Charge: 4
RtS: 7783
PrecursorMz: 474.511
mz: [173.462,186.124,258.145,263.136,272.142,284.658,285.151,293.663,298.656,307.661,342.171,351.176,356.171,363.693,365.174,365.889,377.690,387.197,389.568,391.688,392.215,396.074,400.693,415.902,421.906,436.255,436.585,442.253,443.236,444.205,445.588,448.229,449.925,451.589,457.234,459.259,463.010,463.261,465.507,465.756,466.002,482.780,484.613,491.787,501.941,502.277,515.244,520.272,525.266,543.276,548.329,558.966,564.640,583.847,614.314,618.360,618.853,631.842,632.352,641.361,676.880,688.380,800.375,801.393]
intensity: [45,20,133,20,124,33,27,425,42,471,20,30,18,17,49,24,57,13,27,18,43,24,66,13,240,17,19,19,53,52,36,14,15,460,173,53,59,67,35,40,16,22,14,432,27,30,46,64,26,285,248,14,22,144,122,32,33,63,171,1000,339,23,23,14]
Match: GKEEVAS(+27.99)ALVHILQSTGK
How sure: high
Formula: C82H139N23O28 | Intensity explained: 77% | Backbone bonds with an ion: 12 of 17 | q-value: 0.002 | Organism: Mus musculus | Neutral mass: 1894.015 Da | Order not fixed by the main ion series: G1-K2, H11-I12, S15-T16, G17-K18
Peak annotations:
186.124: b2
258.145: internal-KE
263.136: b5-H2O^2
272.142: b5^2
298.656: b6-H2O^2
307.661: b6^2
356.171: b7-H2O^2
365.174: b7^2
365.889: y10^3
389.568: y11^3
391.688: b8-H2O^2
392.215: y4
400.693: b8^2
442.253: y8^2
444.205: b4
448.229: b9-H2O^2
451.589: y13^3
457.234: b9^2
459.259: b13^3
482.780: y9-H2O^2
484.613: y14^3
491.787: y9^2
501.941: b14^3
502.277: b14^3 M+1
520.272: y5
525.266: b5-H2O
543.276: b5
548.329: y10^2
564.640: b16^3
583.847: y11^2
614.314: b6
631.842: b12^2
632.352: y12-H2O^2
641.361: y12^2
676.880: y13^2
688.380: b13^2
800.375: b8

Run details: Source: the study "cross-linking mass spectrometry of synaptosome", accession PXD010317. The sample material stems from Mus musculus. Synaptosomes/microsomes isolated by sucrose-gradient centrifugation, cross-linked with 1 mM DSSO, reduced, alkylated, Lys-C/trypsin digested, SCX fractionated; C18 reversed-phase LC on Orbitrap with CID-MS2-MS3-ETD-MS2 acquisition. Sample details: run type: fraction series; strain: C57BL/6; material: hippocampus; extract: synaptosome fraction; treatment: DSSO cross-linking; fraction: SCX fraction 18. Proteins were cut into peptides with trypsin. For these measurements the instrument was LTQ Orbitrap Elite and fragmentation was done by CID.